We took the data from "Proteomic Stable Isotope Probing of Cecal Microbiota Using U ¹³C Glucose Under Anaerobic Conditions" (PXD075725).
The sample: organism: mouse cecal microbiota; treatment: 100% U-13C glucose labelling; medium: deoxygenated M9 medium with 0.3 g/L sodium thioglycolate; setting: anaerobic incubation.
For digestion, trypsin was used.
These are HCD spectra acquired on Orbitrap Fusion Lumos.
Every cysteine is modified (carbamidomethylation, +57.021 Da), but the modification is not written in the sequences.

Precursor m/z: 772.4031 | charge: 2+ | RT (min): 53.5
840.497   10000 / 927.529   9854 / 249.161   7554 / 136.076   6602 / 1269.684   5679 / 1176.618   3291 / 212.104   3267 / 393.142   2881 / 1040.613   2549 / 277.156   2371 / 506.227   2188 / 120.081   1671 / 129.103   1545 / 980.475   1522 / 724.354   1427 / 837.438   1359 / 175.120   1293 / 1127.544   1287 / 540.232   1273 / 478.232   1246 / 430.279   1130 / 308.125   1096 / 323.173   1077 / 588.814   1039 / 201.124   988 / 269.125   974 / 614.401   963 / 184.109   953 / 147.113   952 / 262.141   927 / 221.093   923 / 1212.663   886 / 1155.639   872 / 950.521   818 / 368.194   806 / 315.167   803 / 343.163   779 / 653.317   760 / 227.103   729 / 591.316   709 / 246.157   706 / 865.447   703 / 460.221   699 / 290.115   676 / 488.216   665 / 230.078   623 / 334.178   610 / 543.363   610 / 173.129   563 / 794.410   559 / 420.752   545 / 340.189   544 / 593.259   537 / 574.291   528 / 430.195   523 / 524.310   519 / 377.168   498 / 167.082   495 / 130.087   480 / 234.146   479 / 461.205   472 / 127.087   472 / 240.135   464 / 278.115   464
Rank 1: VGPNPEIIAIYDDK - confident, 99%
Mods: none
Theoretical neutral mass: 1542.7930 Da
Share of listed intensity explained: 24%
Cleavages seen: 9 of 13
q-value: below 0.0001
Measured neutral mass: 1542.792 Da
Stretches of unproven order: V1-N4, P5-E6
Ions assigned: 129.10 a2, 130.09 y1-NH3, 136.08 Y immonium, 147.11 y1, 262.14 y2, 269.13 int(GPN), 340.19 int(PEI), 368.19 b4, 377.17 y3, 524.31 int(PEIIA), 540.23 y4, 588.81 y10++, 653.32 y5, 724.35 y6, 837.44 y7, 950.52 y8, 1176.62 y10